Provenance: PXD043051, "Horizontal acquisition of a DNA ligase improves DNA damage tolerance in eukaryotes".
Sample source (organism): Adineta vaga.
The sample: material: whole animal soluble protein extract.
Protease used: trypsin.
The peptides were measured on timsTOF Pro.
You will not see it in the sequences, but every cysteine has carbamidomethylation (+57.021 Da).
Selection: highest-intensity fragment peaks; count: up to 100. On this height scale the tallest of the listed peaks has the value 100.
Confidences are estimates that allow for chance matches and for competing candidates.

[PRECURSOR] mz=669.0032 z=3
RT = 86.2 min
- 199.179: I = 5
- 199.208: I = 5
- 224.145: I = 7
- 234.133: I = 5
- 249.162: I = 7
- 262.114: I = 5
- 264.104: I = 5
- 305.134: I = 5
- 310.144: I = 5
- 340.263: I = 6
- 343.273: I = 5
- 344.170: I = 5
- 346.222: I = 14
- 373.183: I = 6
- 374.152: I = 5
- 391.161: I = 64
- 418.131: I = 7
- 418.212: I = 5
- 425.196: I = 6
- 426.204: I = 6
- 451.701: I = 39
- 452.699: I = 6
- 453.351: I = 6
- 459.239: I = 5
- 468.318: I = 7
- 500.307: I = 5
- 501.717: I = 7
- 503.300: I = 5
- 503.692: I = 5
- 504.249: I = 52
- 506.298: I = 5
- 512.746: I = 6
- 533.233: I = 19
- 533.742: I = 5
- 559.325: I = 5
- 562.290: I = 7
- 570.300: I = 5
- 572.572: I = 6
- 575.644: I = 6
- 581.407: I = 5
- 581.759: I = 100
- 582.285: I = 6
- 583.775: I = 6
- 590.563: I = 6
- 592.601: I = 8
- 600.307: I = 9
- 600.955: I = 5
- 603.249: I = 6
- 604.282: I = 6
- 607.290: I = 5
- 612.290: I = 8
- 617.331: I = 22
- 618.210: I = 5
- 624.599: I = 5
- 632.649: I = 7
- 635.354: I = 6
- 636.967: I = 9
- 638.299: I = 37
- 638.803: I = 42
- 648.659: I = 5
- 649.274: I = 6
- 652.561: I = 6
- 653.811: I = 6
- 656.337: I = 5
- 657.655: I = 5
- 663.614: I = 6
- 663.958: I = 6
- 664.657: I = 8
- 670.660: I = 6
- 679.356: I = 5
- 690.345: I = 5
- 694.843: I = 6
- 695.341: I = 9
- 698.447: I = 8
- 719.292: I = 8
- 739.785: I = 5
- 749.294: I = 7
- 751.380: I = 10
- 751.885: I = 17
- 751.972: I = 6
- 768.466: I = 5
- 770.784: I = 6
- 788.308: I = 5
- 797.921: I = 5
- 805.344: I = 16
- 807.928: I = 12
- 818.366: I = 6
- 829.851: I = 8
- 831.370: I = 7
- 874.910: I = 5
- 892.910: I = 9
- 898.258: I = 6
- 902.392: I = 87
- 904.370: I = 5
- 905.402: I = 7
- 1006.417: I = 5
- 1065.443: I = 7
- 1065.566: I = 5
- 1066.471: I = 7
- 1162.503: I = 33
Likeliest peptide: DFQLLILPYPGCEHFR
Confidence in the match: almost certain, 99%
Competing matches: none
Modified residues: only the fixed ones | Monoisotopic mass: 2003.9928 Da | Bonds covered: 9 of 15 | Neutral mass: 2003.988 Da
Assigned peaks:
- y(9)(2+), 581.759
- y(7), 902.392
- b(3), 391.161
- b(4), 504.249
- y(10)(2+) isotope, 638.803
- y(7)(2+), 451.701
- y(10)(2+), 638.299
- y(9), 1162.503
- b(5), 617.331
- y(8)(2+), 533.233
- y(12)(2+) isotope, 751.885
- y(6), 805.344
- y(13)(2+), 807.928
- y(12)(2+), 751.380
- y(11)(2+) isotope, 695.341
- b(5)-NH3, 600.307
- int. QLLI, 468.318
- y(8), 1065.443
- y(11)(2+), 694.843
- y(6)-NH3, 788.308
- y(3), 459.239